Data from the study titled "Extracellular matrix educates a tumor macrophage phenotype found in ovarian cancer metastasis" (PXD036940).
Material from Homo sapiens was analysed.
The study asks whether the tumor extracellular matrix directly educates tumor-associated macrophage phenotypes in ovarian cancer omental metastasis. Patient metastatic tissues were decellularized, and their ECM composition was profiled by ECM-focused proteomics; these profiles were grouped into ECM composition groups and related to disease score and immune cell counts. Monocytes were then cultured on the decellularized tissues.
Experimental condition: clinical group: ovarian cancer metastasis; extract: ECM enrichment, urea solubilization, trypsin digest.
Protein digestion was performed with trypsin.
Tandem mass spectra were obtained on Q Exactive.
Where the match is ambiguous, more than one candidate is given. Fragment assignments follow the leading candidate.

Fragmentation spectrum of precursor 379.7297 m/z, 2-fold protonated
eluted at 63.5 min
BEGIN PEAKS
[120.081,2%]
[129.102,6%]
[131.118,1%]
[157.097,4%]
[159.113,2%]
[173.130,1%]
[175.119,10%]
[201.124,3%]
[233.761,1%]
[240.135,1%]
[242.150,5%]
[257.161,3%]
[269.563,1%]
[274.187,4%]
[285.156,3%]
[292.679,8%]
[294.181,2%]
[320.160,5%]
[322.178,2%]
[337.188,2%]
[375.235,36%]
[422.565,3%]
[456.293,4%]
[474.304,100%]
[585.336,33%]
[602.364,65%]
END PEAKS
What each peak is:
ion	m/z
y1 +R	175.119
y3 +SL	375.235
y4 +V	474.304
y5 +Q	602.364
b2 +GV	157.097
b3 +Q	285.156
y4-H2O	456.293
y5-NH3	585.336
y5-H2O 2+	292.679
a2	129.102
a3	257.161
SL-CO internal	173.130
SL internal	201.124
Interpretation: GVQVSLR
Probability: 0.95
Could also be: nothing close
Elemental formula: C32H59N11O10
Matched intensity: 90%
Cleavages seen: 4 of 6
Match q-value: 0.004
Order not shown by the fragments: G1-V2, S5-L6